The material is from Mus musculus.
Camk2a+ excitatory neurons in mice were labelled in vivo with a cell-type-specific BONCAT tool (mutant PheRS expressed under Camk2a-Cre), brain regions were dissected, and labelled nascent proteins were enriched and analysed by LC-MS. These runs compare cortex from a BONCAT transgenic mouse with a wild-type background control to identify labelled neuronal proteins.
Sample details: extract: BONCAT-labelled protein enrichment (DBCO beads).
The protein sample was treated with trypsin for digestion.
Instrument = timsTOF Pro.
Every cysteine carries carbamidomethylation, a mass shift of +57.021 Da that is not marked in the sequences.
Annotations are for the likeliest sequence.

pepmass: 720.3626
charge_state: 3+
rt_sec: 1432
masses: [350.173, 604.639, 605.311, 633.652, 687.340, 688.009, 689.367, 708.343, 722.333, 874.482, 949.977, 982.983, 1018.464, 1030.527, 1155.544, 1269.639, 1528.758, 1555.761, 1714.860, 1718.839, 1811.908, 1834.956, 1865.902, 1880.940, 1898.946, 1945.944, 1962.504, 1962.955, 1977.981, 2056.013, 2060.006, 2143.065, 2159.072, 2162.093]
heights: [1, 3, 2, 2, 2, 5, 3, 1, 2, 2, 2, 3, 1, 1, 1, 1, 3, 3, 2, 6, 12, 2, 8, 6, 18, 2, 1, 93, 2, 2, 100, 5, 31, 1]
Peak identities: 687.34 -> y16(3+); 689.37 -> y5; 1030.53 -> y16(2+); 1555.76 -> y12; 1718.84 -> y13; 1865.90 -> y14; 1945.94 -> y15-NH3; 1962.96 -> y15; 2060.01 -> y16; 2159.07 -> p
Best candidate: VPPFYYRPTFSDCQLLR
Estimated confidence: strong
Modified residues: only the fixed ones
Precursor error: -0.5 ppm
Bonds covered: 6 of 16
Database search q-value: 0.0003
Protein: ArfGAP with dual PH domains 1 (Adap1, E9PY16)
Precursor neutral mass: 2158.066 Da